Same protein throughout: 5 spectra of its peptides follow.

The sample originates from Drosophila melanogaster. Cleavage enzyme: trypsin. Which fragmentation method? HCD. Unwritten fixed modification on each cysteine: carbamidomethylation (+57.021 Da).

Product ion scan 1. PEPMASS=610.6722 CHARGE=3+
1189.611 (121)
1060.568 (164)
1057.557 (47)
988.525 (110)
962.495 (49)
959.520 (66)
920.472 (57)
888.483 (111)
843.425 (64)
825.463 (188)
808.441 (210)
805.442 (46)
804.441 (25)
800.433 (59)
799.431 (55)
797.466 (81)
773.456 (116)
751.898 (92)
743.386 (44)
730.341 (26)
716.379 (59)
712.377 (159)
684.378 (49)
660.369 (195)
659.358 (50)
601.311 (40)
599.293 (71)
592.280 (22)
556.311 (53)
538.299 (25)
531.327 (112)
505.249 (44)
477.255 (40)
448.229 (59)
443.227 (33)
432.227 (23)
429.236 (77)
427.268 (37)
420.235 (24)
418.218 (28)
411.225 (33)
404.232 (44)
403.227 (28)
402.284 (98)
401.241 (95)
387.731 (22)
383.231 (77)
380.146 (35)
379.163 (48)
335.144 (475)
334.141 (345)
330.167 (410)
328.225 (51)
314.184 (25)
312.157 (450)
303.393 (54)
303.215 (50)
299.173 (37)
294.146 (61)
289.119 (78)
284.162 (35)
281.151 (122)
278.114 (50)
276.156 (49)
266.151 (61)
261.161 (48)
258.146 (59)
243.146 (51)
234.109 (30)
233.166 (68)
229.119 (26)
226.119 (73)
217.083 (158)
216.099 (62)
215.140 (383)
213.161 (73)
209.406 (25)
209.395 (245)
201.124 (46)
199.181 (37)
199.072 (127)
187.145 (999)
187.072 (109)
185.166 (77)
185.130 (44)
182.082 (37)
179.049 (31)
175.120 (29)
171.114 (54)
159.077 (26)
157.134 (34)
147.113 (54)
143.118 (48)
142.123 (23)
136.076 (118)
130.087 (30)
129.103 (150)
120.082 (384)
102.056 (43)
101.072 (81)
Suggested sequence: TLLANKETADLEEVRK 0.99
Annotation: 187.145 is a2, 215.140 is b2, 808.441 is y14²⁺, 660.369 is y5, 1060.568 is y9, 129.103 is y1-H2O, 1189.611 is y10, 773.456 is y6, 531.327 is y4, 888.483 is y7, 402.284 is y3, 751.898 is y13²⁺, 959.520 is y8, 716.379 is y12²⁺, 799.431 is y14-H2O²⁺, 147.113 is y1, 328.225 is b3, 303.215 is y2, 659.358 is y11²⁺, 1057.557 is b10, 743.386 is y13-NH3²⁺, 102.056 is Imm-E, 427.268 is internal LANK, 299.173 is internal LAN, 443.227 is internal ANKE, 130.087 is y1-NH3, 314.184 is internal ANK

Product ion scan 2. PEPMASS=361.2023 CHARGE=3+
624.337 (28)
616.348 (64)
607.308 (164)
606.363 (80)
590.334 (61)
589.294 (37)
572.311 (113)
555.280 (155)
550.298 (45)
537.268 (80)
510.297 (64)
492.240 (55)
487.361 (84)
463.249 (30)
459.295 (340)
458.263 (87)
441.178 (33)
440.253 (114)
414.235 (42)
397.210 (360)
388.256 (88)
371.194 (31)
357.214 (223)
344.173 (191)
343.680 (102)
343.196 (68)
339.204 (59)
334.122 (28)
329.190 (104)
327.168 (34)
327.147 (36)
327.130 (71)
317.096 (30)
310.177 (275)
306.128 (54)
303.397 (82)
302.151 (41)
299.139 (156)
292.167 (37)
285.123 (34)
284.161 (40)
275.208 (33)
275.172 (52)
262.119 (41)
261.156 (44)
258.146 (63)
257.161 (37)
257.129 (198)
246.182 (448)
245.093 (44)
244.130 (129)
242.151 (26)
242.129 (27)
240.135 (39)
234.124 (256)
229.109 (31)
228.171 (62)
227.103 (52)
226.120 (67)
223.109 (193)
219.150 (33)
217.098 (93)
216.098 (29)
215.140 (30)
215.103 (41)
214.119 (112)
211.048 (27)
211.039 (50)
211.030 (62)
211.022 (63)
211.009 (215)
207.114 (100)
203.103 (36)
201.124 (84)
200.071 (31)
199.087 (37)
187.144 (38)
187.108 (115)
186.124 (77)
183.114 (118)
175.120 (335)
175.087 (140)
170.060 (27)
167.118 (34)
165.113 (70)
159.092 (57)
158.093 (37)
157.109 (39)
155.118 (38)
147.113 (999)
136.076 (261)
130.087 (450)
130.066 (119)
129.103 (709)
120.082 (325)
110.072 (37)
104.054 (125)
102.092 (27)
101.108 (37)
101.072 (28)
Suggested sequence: KDITNLSYK 0.99
Annotation: 147.113 is y1, 129.103 is y1-H2O, 130.087 is y1-NH3, 397.210 is y3, 310.177 is y2, 136.076 is Imm-Y, 357.214 is b3, 607.308 is y5-NH3, 555.280 is b5-NH3, 244.130 is b2, 440.253 is b4-H2O, 572.311 is b5, 458.263 is b4, 343.196 is b6²⁺, 226.120 is b2-H2O, 510.297 is y4, 339.204 is b3-H2O, 227.103 is b2-NH3, 101.108 is a1, 292.167 is y2-H2O, 624.337 is y5

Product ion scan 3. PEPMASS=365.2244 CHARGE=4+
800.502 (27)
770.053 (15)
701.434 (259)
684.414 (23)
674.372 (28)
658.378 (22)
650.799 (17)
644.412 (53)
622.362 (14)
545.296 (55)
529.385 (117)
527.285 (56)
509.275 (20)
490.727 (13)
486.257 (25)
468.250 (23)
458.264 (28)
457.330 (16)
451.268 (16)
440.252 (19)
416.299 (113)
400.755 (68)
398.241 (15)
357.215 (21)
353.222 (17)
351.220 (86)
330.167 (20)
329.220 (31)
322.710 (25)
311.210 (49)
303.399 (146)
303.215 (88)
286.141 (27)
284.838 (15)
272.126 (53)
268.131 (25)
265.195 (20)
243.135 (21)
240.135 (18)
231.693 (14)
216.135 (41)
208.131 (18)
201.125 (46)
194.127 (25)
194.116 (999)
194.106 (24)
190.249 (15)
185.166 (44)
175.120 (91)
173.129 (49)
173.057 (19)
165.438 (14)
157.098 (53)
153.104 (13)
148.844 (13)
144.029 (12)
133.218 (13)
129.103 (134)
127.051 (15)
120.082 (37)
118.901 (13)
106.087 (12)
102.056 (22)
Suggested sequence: SKLESLVGDLIKR 0.99
Annotation: 701.434 is y6, 529.385 is y4, 416.299 is y3, 175.120 is y1, 303.215 is y2, 351.220 is y6²⁺, 400.755 is y7²⁺, 527.285 is b5-H2O, 545.296 is b5, 272.126 is internal VGD, 644.412 is y5, 311.210 is b3-H2O, 216.135 is b2, 329.220 is b3, 458.264 is b4, 800.502 is y7, 286.141 is internal GDL, 322.710 is y5²⁺, 684.414 is y6-NH3, 102.056 is Imm-E, 658.378 is b6, 357.215 is internal SLVG, 265.195 is y4²⁺, 330.167 is internal LES, 440.252 is b4-H2O

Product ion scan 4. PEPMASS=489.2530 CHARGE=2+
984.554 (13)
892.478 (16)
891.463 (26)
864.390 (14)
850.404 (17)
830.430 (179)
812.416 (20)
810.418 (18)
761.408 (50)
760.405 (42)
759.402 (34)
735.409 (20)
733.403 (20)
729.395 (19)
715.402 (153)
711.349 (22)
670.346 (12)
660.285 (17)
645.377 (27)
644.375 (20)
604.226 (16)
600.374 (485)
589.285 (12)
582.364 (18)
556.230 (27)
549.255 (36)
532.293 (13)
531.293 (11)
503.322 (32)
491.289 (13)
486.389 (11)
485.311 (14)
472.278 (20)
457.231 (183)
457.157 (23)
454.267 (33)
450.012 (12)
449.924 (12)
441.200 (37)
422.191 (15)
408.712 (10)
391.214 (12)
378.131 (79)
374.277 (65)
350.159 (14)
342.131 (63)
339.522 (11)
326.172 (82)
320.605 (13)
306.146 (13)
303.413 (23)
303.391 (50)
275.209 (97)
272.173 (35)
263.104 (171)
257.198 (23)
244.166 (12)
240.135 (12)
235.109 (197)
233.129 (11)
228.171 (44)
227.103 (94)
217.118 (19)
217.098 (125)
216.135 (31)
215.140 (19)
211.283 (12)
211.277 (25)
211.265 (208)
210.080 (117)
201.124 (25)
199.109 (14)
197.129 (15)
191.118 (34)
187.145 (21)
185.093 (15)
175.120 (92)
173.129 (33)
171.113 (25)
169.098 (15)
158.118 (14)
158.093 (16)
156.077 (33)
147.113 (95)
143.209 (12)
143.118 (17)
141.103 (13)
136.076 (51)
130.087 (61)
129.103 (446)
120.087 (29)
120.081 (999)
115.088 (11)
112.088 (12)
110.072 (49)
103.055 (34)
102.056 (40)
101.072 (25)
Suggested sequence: FDDPEVKK 0.99
Annotation: 120.081 is Imm-F, 600.374 is y5, 129.103 is y1-H2O, 235.109 is a2, 830.430 is y7, 263.104 is b2, 715.402 is y6, 275.209 is y2, 147.113 is y1, 227.103 is internal PE, 326.172 is internal PEV, 378.131 is b3, 374.277 is y3, 342.131 is internal DPE, 130.087 is y1-NH3, 228.171 is internal VK, 102.056 is Imm-E, 441.200 is internal DPEV, 454.267 is internal PEVK, 503.322 is y4, 457.157 is internal DDPE, 257.198 is y2-H2O, 812.416 is y7-H2O, 582.364 is y5-H2O, 604.226 is b5, 485.311 is y4-H2O, 199.109 is internal PE-CO

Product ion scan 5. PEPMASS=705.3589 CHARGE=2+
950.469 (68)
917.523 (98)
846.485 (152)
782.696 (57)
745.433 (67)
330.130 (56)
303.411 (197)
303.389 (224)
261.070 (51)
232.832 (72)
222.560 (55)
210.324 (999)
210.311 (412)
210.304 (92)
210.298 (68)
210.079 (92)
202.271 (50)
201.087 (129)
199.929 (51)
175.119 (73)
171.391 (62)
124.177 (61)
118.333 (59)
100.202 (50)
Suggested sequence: AEEYATADKQKR 0.99
Annotation: 846.485 is y7, 201.087 is b2, 917.523 is y8, 175.119 is y1, 745.433 is y6, 330.130 is b3

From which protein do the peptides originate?
Heat shock 70 kDa protein cognate 5 (Hsc70-5, P29845).

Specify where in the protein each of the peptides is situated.
FDDPEVKK (127-134), KDITNLSYK (134-142), SKLESLVGDLIKR (349-361), AEEYATADKQKR (565-576), TLLANKETADLEEVRK (620-635).

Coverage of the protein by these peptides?
The peptides include 57 of the 686 residues of the protein (8%).